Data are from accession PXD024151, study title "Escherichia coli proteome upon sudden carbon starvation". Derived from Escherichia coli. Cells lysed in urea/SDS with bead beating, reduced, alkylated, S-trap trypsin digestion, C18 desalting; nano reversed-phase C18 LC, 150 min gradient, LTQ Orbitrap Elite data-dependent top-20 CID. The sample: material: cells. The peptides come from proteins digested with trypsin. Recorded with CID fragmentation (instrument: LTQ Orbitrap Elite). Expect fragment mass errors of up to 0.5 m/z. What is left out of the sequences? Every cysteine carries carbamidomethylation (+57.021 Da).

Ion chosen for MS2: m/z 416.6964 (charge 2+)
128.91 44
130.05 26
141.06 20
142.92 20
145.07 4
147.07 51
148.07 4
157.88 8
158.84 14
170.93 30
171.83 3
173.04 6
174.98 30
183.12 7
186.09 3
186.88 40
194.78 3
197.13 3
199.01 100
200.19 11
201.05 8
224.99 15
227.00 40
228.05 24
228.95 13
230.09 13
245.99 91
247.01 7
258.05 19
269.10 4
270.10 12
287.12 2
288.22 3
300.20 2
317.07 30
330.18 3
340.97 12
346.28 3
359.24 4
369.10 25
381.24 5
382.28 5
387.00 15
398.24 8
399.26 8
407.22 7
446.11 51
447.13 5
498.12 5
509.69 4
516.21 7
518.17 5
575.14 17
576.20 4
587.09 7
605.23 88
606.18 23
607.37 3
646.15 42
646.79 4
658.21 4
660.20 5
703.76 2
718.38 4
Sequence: ADAEEAAR
Posterior probability: 0.99
PTMs: none | Elemental formula: C32H53N11O15 | Precursor mass error: +7.2 ppm | Backbone bonds with an ion: 6 of 7 | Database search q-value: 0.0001 | From protein: Glycine--tRNA ligase beta subunit (glyS, P67031) | Species: Escherichia coli
Interpreted peaks: a_2+ 158.84, y_1+ 174.98, b_2+ 186.88, a_3+ 230.09, y_2+ 245.99, b_3+ 258.05, y_3+ 317.07, b_4-H2O+ 369.10, b_4+ 387.00, y_4+ 446.11, y_4+ 13C 447.13, b_5-H2O+ 498.12, b_5+ 516.21, y_5+ 575.14, y_5+ 13C 576.20, b_6+ 587.09, y_6+ 646.15, b_7+ 658.21